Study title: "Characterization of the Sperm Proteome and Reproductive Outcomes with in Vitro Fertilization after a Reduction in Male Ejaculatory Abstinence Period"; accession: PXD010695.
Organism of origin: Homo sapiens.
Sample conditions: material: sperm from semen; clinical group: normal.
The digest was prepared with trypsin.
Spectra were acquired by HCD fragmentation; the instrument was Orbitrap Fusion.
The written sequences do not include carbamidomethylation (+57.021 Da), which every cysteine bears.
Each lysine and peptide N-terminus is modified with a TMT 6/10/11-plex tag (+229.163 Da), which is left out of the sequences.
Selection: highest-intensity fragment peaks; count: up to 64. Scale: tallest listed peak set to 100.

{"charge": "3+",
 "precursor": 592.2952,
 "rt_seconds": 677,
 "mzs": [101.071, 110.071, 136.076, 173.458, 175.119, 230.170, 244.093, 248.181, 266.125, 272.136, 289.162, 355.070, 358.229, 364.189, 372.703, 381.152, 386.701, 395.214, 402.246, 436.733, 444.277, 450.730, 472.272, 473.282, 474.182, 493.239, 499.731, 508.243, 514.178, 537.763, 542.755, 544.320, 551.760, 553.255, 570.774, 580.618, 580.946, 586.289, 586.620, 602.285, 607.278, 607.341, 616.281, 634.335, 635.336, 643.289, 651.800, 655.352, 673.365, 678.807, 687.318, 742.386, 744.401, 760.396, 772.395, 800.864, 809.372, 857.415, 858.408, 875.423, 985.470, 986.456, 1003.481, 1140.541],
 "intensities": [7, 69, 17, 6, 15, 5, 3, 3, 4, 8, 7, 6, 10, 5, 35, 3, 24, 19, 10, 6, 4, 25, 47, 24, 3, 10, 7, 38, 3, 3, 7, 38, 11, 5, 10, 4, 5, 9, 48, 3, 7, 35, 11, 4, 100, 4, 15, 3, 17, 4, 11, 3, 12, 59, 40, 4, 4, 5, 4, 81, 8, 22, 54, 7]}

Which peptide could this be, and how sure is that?
QNYHQDSEAAINR (0.99)

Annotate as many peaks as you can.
[(635.34, "b3"), (875.42, "y8"), (110.07, "imm(H)"), (760.40, "y7"), (1003.48, "y9"), (586.62, "precursor-NH3+++"), (472.27, "b2"), (772.40, "b4"), (544.32, "y5"), (508.24, "b6++"), (607.34, "a3"), (450.73, "b5++"), (386.70, "b4++"), (473.28, "y4"), (986.46, "y9-NH3"), (136.08, "imm(Y)"), (673.37, "y6"), (651.80, "b9++"), (175.12, "y1"), (744.40, "a4"), (687.32, "b10++"), (616.28, "b8++"), (551.76, "b7++"), (570.77, "y10++"), (493.24, "y9-H2O++"), (358.23, "b1"), (402.25, "y3"), (586.29, "precursor-H2O+++"), (985.47, "y9-H2O"), (272.14, "y2-NH3"), (1140.54, "y10"), (607.28, "b8-H2O++"), (499.73, "b6-NH3++"), (101.07, "imm(Q)"), (542.76, "b7-H2O++"), (289.16, "y2"), (857.42, "y8-H2O"), (230.17, "cleaved tag"), (266.13, "internal HQ"), (678.81, "b10-NH3++"), (643.29, "b9-NH3++"), (444.28, "a2"), (742.39, "y7-H2O"), (655.35, "y6-H2O"), (244.09, "internal QD"), (381.15, "internal HQD")]

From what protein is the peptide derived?
Ferritin heavy chain (FTH1, P02794), residues 11 to 23.

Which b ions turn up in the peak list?
b1, b2, b3, b4, b5, b6, b7, b8, b9 and b10.

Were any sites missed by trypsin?
No.